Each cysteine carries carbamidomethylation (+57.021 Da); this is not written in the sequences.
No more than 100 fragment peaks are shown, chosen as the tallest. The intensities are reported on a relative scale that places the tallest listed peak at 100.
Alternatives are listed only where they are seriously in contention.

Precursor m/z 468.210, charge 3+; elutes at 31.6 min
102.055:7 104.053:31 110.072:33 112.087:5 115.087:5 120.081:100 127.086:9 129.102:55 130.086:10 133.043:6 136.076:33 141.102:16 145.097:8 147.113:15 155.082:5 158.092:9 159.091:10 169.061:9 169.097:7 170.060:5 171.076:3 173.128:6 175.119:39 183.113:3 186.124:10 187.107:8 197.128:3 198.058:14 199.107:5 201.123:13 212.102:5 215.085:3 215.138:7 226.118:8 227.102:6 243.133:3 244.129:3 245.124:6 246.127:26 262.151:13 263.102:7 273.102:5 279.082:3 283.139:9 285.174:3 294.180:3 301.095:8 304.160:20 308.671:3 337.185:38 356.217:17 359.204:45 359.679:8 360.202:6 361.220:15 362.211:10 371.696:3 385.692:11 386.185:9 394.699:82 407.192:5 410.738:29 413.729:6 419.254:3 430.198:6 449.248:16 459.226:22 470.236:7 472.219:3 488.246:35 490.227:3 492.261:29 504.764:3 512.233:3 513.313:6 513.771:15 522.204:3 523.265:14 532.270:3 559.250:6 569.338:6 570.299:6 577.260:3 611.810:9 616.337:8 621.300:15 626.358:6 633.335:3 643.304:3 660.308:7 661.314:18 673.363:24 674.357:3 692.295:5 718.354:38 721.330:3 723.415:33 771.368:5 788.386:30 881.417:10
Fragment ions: 175.119 y1+ +R, 262.151 y2+ +S, 361.220 y3+ +V, 492.261 y4+ +M, 621.300 y5+ +E, 718.354 y6+ +P, 359.679 y6++, 881.417 y7+ +Y, 279.082 b2+ +MM[Oxidation], 522.204 b4+ +DK, 158.092 y1-NH3+, 245.124 y2-NH3+, 215.085 b2-CH4SO+, 102.055 E immonium, 104.053 M immonium, 112.087 R-NH3 immonium, 136.076 Y immonium
ID: MM[Oxidation]DKYPEMVSR, tentative, 55%; alternatively M[Oxidation]MDKYPEMVSR, tentative, 45%
Positional isomers that this scan does not fully resolve.
Protein: Mast cell carboxypeptidase A (CPA3, P15088) | Location: 132-142 | Precursor neutral mass: 1401.608 Da

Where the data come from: The origin of the sample is Homo sapiens. Experimental condition: material: tumor tissue; clinical group: papillary craniopharyngioma. Proteolytic enzyme: trypsin. Instrument = Q Exactive Plus; fragmentation = HCD.